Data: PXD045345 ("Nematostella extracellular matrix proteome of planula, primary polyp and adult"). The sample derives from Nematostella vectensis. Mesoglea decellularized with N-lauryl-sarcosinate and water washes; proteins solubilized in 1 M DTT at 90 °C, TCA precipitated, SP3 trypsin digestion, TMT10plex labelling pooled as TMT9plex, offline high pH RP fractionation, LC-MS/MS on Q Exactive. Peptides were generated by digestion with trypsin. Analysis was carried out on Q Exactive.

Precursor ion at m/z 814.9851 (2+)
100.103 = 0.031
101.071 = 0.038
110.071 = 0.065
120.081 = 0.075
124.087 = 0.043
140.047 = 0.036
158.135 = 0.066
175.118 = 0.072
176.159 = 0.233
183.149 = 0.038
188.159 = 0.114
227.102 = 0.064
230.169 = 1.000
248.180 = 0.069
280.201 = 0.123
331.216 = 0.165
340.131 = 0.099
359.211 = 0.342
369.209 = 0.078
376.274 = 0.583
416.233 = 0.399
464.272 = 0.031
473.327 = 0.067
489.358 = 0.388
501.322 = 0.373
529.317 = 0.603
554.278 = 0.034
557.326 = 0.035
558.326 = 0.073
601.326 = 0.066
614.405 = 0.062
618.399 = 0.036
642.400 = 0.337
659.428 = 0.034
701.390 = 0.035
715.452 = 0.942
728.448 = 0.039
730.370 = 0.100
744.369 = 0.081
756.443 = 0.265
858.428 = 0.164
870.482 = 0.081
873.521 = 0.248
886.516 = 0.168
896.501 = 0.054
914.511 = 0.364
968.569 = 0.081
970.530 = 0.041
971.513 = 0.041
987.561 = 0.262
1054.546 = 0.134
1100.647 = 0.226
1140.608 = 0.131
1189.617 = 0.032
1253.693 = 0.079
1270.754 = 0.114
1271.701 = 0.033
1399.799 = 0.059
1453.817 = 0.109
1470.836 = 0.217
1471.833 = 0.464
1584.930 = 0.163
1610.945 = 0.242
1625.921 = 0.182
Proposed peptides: {"(tmt)-EGILNGTPELK(tmt)": 0.99}
Modifications: a TMT 6/10/11-plex tag on the N-terminus and a TMT 6/10/11-plex tag on K11
Formula: C67[13C]8H127N15[15N]2O22
Monoisotopic mass: 1627.9551 Da
Error: +0.4 ppm
Matched intensity: 66%
Cleavages seen: 9 of 10
Fragment matches: 376.274 y1, 489.358 y2, 618.399 y3, 715.452 y4, 873.521 y6, 987.561 y7, 1100.647 y8, 1270.754 y10, 359.211 b1, 416.233 b2, 529.317 b3, 642.400 b4, 756.443 b5, 914.511 b7, 1140.608 b9, 1253.693 b10, 970.530 y7-NH3, 896.501 b7-H2O, 331.216 a1, 501.322 a3, 614.405 a4, 728.448 a5, 886.516 a7, 227.102 internal PE, 230.169 cleaved tag